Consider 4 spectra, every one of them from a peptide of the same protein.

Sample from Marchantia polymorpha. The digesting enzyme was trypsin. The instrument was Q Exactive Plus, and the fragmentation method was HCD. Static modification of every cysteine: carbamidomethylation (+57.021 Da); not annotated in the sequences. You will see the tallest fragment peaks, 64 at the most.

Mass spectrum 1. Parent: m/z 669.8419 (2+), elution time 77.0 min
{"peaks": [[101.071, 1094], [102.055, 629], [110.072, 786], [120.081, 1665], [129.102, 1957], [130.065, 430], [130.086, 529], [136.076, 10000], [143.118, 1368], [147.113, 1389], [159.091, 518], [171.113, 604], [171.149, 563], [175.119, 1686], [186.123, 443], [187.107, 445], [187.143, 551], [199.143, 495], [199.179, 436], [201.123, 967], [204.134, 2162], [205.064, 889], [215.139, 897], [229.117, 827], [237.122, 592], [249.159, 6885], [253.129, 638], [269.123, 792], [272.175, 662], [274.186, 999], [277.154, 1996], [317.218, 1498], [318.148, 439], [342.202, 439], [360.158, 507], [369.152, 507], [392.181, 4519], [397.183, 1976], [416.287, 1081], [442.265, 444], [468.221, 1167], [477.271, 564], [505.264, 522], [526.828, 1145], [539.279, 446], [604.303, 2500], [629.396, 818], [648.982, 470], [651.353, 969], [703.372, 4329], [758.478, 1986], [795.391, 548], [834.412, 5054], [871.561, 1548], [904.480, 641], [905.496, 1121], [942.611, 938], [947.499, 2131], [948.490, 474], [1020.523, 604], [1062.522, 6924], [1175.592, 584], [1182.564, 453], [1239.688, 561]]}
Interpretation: YLDLMVNSEVR [almost certain, 99%]
Peak labels: 102.055 -> imm. E, 136.076 -> imm. Y, 175.119 -> y1, 201.123 -> internal LD-CO, 229.117 -> internal LD, 249.159 -> a2, 274.186 -> y2, 277.154 -> b2, 342.202 -> internal LDL, 360.158 -> internal DLM, 392.181 -> b3, 477.271 -> a4, 505.264 -> b4, 604.303 -> y5, 703.372 -> y6, 834.412 -> y7, 947.499 -> y8, 1062.522 -> y9

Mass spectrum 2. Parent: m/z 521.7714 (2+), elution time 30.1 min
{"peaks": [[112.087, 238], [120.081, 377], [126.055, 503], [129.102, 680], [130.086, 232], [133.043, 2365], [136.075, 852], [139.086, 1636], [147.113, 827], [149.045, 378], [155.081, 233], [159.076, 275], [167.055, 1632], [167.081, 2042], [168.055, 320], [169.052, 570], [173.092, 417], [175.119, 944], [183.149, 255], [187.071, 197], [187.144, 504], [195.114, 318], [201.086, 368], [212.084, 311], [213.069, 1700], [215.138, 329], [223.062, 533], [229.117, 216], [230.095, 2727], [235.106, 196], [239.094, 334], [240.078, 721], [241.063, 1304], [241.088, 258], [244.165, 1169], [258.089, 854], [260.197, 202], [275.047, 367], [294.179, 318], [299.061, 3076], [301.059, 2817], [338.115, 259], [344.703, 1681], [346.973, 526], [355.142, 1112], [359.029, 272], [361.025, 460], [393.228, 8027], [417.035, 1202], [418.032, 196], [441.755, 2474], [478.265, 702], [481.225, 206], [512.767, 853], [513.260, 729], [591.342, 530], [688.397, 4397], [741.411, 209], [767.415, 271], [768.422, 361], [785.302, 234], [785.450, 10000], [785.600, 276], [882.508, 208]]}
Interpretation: CPPPLTTTR [almost certain, 99%]
Peak labels: 112.087 -> imm. R-NH3, 133.043 -> a1, 175.119 -> y1, 187.144 -> internal LT-CO, 195.114 -> internal PP, 215.138 -> internal LT, 230.095 -> a2, 240.078 -> b2-H2O, 258.089 -> b2, 344.703 -> y6^2, 355.142 -> b3, 393.228 -> y7^2, 441.755 -> y8^2, 478.265 -> y4, 512.767 -> prec-H2O^2, 513.260 -> prec-NH3^2, 591.342 -> y5, 688.397 -> y6, 768.422 -> y7-NH3, 785.450 -> y7, 882.508 -> y8

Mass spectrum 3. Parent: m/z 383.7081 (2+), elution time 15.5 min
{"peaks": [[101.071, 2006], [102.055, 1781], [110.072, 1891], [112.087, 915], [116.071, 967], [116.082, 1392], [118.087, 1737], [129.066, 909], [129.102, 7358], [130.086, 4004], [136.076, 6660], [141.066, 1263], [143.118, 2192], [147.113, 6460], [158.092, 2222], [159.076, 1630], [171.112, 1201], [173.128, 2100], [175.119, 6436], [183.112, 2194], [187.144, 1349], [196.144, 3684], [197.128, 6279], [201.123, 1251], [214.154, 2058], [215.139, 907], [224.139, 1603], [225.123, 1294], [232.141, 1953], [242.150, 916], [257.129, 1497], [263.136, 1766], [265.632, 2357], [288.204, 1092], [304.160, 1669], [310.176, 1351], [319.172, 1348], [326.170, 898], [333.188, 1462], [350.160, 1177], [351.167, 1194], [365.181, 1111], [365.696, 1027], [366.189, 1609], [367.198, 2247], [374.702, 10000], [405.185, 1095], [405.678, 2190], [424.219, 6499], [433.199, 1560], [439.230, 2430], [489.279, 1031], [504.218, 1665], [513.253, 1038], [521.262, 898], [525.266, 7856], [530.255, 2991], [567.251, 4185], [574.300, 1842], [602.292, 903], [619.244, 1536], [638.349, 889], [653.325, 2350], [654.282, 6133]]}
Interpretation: QLTGGYK [almost certain, 99%]
Peak labels: 101.071 -> a1, 129.102 -> y1-H2O, 130.086 -> y1-NH3, 136.076 -> imm. Y, 147.113 -> y1, 214.154 -> a2, 224.139 -> b2-H2O, 225.123 -> b2-NH3, 242.150 -> b2, 263.136 -> y5^2, 310.176 -> y2, 326.170 -> b3-NH3, 367.198 -> y3, 374.702 -> prec-H2O^2, 424.219 -> y4, 439.230 -> b5-H2O, 525.266 -> y5, 602.292 -> b6-H2O, 638.349 -> y6

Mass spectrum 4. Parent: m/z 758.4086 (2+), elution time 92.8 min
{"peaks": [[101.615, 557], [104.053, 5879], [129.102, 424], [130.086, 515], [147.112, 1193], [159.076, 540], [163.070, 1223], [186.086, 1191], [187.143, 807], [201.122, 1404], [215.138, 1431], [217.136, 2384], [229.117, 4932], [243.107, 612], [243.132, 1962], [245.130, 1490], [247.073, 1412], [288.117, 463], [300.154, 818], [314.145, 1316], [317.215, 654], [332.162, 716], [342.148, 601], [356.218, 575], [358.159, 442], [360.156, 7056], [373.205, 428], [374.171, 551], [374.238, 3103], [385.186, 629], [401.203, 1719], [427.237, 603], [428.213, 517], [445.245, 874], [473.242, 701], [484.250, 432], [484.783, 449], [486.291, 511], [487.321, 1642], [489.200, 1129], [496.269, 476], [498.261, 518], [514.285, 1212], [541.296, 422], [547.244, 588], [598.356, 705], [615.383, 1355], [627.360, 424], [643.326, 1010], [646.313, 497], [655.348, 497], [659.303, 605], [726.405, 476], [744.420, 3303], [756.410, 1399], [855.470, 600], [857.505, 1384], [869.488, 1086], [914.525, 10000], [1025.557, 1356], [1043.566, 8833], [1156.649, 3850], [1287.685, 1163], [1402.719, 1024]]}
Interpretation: IDMLEGLEQIGGIK [almost certain, 99%]
Peak labels: 104.053 -> imm. M, 129.102 -> y1-H2O, 130.086 -> y1-NH3, 147.112 -> y1, 201.122 -> a2, 217.136 -> internal ML-CO, 229.117 -> b2, 243.132 -> internal LE, 245.130 -> internal ML, 247.073 -> internal DM, 300.154 -> internal LEG, 317.215 -> y3, 332.162 -> a3, 342.148 -> b3-H2O, 360.156 -> b3, 374.171 -> internal MLE, 374.238 -> y4, 428.213 -> internal GLEQ, 445.245 -> a4, 473.242 -> b4, 487.321 -> y5, 489.200 -> internal DMLE, 598.356 -> y6-NH3, 615.383 -> y6, 659.303 -> b6, 726.405 -> y7-H2O, 744.420 -> y7, 857.505 -> y8, 914.525 -> y9, 1025.557 -> y10-H2O, 1043.566 -> y10, 1156.649 -> y11, 1287.685 -> y12, 1402.719 -> y13
Probable co-eluting peptide: ITGEILEIVAGANASG (2+), giving 163.070 -> y2, 215.138 -> b2, 401.203 -> b4, 514.285 -> b5, 547.244 -> y7, 646.313 -> y8, 756.410 -> b7, 869.488 -> b8

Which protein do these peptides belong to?
Lysine--tRNA ligase (AXG93_1862s1350, A0A176W7Y4).

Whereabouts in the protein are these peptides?
YLDLMVNSEVR (271-281), QLTGGYK (404-410), IDMLEGLEQIGGIK (434-447), CPPPLTTTR (472-480).

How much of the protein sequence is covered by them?
The peptides include 41 of the 626 residues of the protein (7%).